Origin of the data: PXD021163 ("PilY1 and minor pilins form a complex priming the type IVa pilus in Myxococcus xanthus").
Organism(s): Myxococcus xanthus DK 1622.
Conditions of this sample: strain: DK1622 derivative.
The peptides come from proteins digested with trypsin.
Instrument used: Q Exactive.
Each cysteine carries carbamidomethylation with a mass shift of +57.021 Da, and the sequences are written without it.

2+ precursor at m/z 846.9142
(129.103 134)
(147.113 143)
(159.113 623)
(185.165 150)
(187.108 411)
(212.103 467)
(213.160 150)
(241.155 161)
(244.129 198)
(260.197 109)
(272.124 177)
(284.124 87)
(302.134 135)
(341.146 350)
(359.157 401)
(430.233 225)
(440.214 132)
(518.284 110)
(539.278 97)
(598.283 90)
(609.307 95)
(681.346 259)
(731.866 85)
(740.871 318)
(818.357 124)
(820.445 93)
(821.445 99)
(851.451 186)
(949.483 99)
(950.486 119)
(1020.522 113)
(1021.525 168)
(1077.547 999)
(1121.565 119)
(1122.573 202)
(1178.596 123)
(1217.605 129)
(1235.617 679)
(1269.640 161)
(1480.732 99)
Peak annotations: 147.113 is y(1) +K, 260.197 is y(2) +I, 518.284 is y(4) +EE, 681.346 is y(5) +Y, 851.451 is y(7) +GI, 1077.547 is y(9) +PE, 539.278 is y(9)++, 1178.596 is y(10) +T, 1235.617 is y(11) +G, 187.108 is b(2) +SV, 302.134 is b(3) +D, 359.157 is b(4) +G, 129.103 is y(1)-H2O, 1217.605 is y(11)-H2O, 609.307 is y(11)-H2O++, 284.124 is b(3)-H2O, 341.146 is b(4)-H2O, 440.214 is b(5)-H2O, 598.283 is b(7)-H2O, 159.113 is a(2), 272.124 is int(VDG)
Top hit: SVDGVGTPEGIYEEIK [90%]
Calculated mass: 1691.8254 Da
Mass error: -6.8 ppm
Bonds covered: 11 of 15
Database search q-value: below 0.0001
Measured neutral mass: 1691.814 Da
Stretches of unproven order: S1-V2, P8-E9, G10-I11
Further peaks fit a co-eluting peptide: VLPNFTAESEGITSVK (2+), giving 213.160 is b(2), 820.445 is y(8), 949.483 is y(9), 1020.522 is y(10), 1121.565 is y(11)